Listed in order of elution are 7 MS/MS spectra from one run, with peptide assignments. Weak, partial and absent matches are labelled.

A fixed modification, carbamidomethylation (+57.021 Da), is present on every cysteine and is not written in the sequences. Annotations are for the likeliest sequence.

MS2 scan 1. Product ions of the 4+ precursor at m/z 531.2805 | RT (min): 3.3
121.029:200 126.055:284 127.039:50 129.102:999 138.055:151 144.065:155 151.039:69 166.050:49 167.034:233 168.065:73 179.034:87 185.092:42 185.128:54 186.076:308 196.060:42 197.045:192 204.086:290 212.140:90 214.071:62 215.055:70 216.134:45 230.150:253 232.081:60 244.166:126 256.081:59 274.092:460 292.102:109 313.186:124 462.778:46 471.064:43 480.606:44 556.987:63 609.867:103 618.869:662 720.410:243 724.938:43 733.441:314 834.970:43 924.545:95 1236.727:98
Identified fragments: no assignments
What it could be: not identified
Neutral mass: 2121.093 Da

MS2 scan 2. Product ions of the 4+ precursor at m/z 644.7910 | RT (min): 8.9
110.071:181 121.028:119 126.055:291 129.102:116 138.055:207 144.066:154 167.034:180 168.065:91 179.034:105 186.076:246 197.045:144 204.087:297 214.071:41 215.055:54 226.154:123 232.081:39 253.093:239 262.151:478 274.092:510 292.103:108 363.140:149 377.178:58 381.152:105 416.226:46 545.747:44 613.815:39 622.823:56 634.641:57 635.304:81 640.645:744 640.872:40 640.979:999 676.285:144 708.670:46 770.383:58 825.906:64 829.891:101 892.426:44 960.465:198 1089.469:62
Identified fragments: no assignments
What it could be: no peptide assigned
Neutral mass: 2575.135 Da

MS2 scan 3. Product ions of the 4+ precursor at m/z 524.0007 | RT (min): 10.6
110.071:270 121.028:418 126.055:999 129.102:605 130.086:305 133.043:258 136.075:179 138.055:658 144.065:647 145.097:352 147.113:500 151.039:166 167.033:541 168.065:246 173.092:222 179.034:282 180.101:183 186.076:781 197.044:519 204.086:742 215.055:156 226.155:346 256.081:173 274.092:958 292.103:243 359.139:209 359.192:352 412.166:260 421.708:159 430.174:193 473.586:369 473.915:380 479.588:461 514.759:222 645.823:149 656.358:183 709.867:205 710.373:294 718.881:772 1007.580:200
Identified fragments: no assignments
What it could be: no peptide assigned
Neutral mass: 2091.974 Da

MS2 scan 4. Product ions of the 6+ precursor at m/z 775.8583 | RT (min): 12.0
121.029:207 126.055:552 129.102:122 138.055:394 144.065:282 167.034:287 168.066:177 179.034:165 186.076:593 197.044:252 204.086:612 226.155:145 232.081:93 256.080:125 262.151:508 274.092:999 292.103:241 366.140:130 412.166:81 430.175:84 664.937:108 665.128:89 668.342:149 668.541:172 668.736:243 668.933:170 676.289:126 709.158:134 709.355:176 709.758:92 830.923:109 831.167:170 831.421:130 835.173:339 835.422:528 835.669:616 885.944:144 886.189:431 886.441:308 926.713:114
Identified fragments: no assignments
What it could be: none found
Neutral mass: 4649.106 Da

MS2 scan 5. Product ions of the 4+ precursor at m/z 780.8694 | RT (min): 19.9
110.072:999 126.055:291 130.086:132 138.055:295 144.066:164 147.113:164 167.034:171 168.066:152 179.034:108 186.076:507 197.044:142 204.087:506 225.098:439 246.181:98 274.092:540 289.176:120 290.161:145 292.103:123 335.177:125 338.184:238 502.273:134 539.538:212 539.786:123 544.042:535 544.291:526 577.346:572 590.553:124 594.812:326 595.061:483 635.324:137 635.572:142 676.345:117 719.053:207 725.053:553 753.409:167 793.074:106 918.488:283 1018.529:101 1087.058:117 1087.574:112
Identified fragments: no assignments
What it could be: no peptide assigned
Neutral mass: 3119.448 Da

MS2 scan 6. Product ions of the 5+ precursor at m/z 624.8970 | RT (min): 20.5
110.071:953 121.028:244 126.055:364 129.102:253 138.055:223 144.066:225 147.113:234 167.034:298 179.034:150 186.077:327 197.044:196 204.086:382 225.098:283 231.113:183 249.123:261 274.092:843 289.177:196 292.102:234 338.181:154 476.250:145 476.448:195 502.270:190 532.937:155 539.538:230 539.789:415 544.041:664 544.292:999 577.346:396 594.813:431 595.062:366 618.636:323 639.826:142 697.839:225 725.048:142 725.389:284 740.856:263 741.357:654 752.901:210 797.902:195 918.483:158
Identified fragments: no assignments
What it could be: unidentified
Neutral mass: 3119.449 Da

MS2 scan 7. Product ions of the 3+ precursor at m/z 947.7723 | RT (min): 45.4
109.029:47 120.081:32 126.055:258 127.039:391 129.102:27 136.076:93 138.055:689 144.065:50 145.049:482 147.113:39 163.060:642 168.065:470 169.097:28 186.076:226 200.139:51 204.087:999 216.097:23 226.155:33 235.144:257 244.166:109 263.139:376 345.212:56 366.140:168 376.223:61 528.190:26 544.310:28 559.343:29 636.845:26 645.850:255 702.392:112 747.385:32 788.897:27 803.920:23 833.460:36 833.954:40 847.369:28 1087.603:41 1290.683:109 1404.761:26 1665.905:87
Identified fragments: no assignments
What it could be: no reliable match
Neutral mass: 2840.295 Da

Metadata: Origin (species): Salmo salar. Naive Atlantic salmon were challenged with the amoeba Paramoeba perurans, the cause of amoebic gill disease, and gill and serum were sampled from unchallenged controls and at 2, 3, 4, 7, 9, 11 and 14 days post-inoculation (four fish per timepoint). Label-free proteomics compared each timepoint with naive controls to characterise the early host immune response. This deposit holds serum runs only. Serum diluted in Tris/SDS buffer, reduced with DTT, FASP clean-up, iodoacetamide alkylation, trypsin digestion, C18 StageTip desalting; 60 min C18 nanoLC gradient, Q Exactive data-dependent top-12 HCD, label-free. Sample conditions: material: blood serum. The digestion used trypsin. Spectra were acquired by HCD fragmentation; the instrument was Q Exactive.